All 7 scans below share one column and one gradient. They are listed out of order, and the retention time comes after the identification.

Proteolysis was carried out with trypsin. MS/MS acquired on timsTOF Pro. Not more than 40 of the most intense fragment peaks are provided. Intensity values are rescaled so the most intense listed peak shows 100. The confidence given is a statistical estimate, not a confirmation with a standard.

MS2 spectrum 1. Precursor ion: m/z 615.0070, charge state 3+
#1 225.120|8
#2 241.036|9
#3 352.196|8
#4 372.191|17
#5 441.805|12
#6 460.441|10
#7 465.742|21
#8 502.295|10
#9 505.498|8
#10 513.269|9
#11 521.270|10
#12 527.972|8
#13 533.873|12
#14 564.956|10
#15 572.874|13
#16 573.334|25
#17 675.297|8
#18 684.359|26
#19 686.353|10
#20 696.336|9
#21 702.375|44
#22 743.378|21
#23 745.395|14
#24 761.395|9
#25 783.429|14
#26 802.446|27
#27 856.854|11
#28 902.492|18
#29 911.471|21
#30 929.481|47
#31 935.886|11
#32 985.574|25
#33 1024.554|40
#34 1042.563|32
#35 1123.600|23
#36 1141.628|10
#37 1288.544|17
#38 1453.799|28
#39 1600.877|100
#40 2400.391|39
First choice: ELFTRGGPAIVEALQNK [99%]
Marked peaks: 225.120 [b2-18], 372.191 [b3-18], 502.295 [y4], 513.269 [b10-17(2+)], 573.334 [y5], 684.359 [y6-18], 686.353 [b6-18], 702.375 [y6], 743.378 [b7-18], 761.395 [b7], 783.429 [y7-18], 911.471 [b9-18], 929.481 [b9], 985.574 [y9], 1024.554 [b10-18], 1042.563 [b10], 1141.628 [b11], 1453.799 [y14], 1600.877 [y15]
RT (min): 63.9

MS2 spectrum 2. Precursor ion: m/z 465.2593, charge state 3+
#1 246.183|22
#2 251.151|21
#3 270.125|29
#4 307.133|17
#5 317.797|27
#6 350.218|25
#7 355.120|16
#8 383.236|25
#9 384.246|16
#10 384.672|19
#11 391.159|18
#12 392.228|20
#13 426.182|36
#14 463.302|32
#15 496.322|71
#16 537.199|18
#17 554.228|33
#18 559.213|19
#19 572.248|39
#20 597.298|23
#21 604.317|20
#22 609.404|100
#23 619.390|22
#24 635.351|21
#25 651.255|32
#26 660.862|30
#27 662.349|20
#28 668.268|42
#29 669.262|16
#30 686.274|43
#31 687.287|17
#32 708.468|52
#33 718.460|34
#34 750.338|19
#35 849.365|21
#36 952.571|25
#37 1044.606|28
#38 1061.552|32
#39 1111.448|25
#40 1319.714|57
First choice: QWQENVLIHVK [99%]
Marked peaks: 246.183 [y2], 350.218 [internal-IHV], 383.236 [y3], 426.182 [b3-17], 463.302 [internal-VLIH], 496.322 [y4], 554.228 [b4-18], 572.248 [b4], 609.404 [y5], 668.268 [b5-18], 669.262 [b5-17], 686.274 [b5], 708.468 [y6]
RT (min): 46.2

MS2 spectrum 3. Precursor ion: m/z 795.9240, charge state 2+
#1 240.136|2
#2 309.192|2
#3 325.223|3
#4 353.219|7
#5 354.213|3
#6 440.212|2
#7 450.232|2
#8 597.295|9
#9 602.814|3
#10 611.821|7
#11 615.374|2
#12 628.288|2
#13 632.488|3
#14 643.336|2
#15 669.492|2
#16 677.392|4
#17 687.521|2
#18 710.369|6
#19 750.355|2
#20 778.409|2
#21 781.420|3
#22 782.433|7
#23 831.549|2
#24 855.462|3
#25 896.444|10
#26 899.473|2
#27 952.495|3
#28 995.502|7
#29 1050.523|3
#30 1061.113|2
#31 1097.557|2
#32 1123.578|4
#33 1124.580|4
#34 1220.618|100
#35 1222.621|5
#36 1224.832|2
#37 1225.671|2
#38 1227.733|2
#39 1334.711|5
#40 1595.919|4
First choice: GLSIPQVDAIFSSTR [99%]
Marked peaks: 240.136 [b3-18], 353.219 [b4-18], 440.212 [y8-17(2+)], 450.232 [y4], 597.295 [y5], 677.392 [b7-18], 710.369 [y6], 781.420 [y7], 896.444 [y8], 995.502 [y9], 1123.578 [y10], 1124.580 [b11-17], 1220.618 [y11]
RT (min): 84.3

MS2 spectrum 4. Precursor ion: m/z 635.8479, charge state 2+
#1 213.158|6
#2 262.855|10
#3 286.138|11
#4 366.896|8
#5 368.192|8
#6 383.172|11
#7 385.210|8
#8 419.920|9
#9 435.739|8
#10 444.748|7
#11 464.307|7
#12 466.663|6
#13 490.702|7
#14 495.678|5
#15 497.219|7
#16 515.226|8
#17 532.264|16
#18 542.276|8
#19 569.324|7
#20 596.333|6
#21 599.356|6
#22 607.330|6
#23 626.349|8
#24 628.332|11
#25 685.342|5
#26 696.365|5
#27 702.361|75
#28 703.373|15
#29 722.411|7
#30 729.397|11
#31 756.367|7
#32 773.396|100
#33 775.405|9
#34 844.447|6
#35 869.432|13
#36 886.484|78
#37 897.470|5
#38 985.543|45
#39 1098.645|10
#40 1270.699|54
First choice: GDIVLAGLHYGR [99%]
Marked peaks: 213.158 [internal-IV], 286.138 [b3], 385.210 [b4], 515.226 [y4-17], 532.264 [y4], 569.324 [b6], 607.330 [y11(2+)], 626.349 [b7], 628.332 [y5-17], 685.342 [y6-17], 702.361 [y6], 756.367 [y7-17], 773.396 [y7], 886.484 [y8], 985.543 [y9], 1098.645 [y10]
RT (min): 49.9

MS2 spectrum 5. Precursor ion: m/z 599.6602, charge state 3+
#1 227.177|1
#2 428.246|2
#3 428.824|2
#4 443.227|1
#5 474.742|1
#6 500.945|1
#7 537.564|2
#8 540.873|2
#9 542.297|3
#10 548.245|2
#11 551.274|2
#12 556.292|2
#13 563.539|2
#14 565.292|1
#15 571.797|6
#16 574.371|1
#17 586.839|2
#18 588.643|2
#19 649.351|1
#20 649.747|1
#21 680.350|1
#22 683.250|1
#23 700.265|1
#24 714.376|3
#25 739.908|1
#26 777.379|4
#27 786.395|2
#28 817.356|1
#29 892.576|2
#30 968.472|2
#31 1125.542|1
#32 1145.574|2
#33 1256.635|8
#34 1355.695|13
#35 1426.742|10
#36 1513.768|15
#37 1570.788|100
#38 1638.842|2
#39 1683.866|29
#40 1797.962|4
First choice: ILGSAVNPVLREGNSDR [99%]
Marked peaks: 227.177 [b2], 548.245 [y5], 571.797 [y10(2+)], 777.379 [y15-17(2+)], 1256.635 [y11], 1355.695 [y12], 1426.742 [y13], 1513.768 [y14], 1570.788 [y15], 1683.866 [y16]
RT (min): 42.0

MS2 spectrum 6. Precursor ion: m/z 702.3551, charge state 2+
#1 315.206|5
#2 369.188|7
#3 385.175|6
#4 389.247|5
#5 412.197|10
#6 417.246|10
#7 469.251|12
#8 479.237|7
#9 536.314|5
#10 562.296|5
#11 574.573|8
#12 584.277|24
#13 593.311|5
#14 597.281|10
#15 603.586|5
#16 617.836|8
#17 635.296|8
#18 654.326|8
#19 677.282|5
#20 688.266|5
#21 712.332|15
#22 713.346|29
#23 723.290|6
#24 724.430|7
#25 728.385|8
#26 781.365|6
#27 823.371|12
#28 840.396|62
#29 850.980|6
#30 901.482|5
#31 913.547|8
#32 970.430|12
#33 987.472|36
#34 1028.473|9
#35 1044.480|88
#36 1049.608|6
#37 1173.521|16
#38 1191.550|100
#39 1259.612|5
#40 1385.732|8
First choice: VLFGFQQDFFR [99%]
Marked peaks: 417.246 [b4], 469.251 [y3], 584.277 [y4], 712.332 [y5], 823.371 [y6-17], 840.396 [y6], 970.430 [y7-17], 1044.480 [y8], 1191.550 [y9]
RT (min): 86.2

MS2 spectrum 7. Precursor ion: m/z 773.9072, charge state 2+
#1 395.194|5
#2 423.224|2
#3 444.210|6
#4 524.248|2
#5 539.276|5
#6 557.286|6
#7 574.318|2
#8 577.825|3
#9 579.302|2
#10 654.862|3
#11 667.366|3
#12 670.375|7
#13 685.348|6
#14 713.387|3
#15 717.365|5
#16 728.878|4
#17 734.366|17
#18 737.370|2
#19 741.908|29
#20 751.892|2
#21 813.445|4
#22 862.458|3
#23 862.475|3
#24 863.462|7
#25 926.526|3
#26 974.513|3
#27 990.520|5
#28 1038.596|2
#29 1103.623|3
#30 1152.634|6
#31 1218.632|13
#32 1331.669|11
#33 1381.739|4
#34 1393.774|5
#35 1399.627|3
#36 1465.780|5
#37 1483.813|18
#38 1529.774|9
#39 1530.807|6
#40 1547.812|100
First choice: TNLDLQKPLETM(ox)K [99%]
Marked peaks: 395.194 [y3], 423.224 [y7-17(2+)], 444.210 [b4], 524.248 [y4], 539.276 [b5-18], 557.286 [b5], 670.375 [y6-64], 685.348 [b6], 734.366 [y6], 741.908 [prec-64(2+)], 813.445 [b7], 862.475 [y7], 926.526 [y8-64], 990.520 [y8], 1103.623 [y9], 1152.634 [b10], 1218.632 [y10]
RT (min): 35.2